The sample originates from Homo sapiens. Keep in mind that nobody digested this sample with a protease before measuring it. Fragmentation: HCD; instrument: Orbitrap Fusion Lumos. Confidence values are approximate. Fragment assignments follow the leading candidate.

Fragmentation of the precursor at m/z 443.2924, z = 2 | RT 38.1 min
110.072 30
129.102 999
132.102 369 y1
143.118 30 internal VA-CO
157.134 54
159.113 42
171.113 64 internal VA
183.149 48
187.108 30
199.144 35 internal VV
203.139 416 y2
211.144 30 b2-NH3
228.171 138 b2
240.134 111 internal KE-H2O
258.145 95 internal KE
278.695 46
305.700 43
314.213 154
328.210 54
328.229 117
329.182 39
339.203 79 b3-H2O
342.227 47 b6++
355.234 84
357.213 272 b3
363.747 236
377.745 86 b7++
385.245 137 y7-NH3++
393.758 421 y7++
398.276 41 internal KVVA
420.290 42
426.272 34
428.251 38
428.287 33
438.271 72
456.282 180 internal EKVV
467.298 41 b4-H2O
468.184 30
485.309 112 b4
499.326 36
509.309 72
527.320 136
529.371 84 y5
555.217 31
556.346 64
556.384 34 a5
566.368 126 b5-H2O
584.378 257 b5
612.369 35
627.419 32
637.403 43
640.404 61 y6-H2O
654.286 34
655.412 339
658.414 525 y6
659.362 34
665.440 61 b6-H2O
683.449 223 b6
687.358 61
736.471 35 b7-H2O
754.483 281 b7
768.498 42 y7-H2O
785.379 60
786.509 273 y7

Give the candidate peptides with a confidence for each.
1. VKEKVVAL (99%)

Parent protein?
Interleukin-32 (IL32, P24001), residues 176 to 183.

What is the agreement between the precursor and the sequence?
Referenced to the computed m/z of 443.2920, the error is +0.8 ppm.

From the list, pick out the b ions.
b2, b3, b4, b5, b6 and b7.

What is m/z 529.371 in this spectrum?
The ion at m/z 529.371 is y5, corresponding to the last 5 residues (KVVAL), charge 1+.